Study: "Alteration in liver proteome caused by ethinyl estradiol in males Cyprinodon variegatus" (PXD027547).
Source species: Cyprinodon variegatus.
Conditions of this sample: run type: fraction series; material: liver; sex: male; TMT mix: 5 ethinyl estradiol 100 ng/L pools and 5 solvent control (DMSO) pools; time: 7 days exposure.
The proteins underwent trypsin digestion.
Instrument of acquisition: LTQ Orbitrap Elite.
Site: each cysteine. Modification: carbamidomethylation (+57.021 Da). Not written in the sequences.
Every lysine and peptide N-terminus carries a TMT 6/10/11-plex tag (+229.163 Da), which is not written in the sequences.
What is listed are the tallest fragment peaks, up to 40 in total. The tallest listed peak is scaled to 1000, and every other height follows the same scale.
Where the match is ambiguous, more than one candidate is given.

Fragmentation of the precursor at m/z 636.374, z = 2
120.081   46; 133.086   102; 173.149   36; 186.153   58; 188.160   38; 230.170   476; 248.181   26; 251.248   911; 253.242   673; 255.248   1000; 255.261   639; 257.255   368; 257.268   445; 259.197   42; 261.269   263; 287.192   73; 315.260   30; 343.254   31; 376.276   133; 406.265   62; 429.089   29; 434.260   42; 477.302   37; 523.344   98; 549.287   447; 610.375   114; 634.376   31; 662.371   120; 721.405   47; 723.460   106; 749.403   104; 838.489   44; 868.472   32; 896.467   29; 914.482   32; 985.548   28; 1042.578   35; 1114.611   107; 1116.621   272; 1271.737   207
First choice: GFDLSFK (confidence 0.99)
Formula: C55[13C]8H96N10[15N]2O15 | Intensity explained: 31% | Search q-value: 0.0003 | Organism: Cyprinodon variegatus | Precursor neutral mass: 1270.733 Da | Stretches of unproven order: none
Matched peaks: 120.081 (immonium F); 230.170 (cleaved tag); 259.197 (a1); 287.192 (b1); 376.276 (y1); 406.265 (a2); 434.260 (b2); 523.344 (y2); 549.287 (b3); 610.375 (y3); 634.376 (a4); 662.371 (b4); 721.405 (a5); 723.460 (y4); 749.403 (b5); 838.489 (y5); 868.472 (a6); 896.467 (b6); 985.548 (y6); 1271.737 (precursor)